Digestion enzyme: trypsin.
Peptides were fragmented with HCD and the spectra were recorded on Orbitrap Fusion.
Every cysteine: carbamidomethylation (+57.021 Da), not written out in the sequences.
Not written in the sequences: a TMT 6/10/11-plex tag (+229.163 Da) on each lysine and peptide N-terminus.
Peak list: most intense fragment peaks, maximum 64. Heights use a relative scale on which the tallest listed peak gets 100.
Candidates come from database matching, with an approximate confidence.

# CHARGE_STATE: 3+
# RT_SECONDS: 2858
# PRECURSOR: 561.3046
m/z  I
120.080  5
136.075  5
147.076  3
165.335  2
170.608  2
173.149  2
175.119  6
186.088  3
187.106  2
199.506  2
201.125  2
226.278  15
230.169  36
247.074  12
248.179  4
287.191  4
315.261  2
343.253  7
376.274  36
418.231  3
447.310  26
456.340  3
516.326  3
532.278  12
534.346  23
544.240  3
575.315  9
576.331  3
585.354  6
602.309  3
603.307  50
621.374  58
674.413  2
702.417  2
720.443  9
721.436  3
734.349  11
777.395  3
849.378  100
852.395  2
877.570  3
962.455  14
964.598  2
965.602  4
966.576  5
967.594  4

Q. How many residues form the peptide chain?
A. Residue count: 13.

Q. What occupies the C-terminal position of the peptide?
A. Residue: lysine (K).

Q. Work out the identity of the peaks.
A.
internal GGA: 186.088
internal VS: 187.106
tag ion: 230.169
internal MD: 247.074
b1: 287.191
y1: 376.274
b2: 418.231
y2: 447.310
b4: 532.278
y3: 534.346
a5: 575.315
b5: 603.307
y4: 621.374
y5: 720.443
b6: 734.349
b7: 849.378
b8: 962.455

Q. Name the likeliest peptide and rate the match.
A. GMGGAMDLVSSAK
Conf.: 99%

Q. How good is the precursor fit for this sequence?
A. Theoretical m/z = 561.3054, thus error = -1.5 ppm.

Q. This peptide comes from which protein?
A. Succinyl-CoA:3-ketoacid coenzyme A transferase 1, mitochondrial (OXCT1, P55809), residues 422 to 434.